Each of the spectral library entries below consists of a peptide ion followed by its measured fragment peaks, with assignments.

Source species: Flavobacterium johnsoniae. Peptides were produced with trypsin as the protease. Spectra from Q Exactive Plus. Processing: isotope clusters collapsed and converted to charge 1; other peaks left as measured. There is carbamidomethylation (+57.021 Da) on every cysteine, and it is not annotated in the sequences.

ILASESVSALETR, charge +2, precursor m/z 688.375
95.342 [4] 99.044 [11] 101.071 [7] 102.055 [5](immonium E) 120.081 [21]
129.102 [30] 136.076 [29] 138.091 [6] 141.101 [4] 147.112 [14]
155.081 [13] 175.119 [8](y1) 199.180 [62](a2) 215.138 [6] 223.107 [6]
227.175 [41](b2) 268.165 [22] 296.161 [5] 297.162 [5] 298.211 [9](b3)
357.068 [5] 361.025 [10] 432.086 [5] 589.324 [11](y5) 676.358 [42](y6)
678.828 [6] 775.423 [24](y7) 862.459 [52](y8) 898.517 [5] 991.501 [23](y9)
1061.499 [11](y10-NH3) 1062.481 [6] 1078.530 [55](y10) 1149.573 [100](y11) 1213.564 [35]
Posterior probability: 99%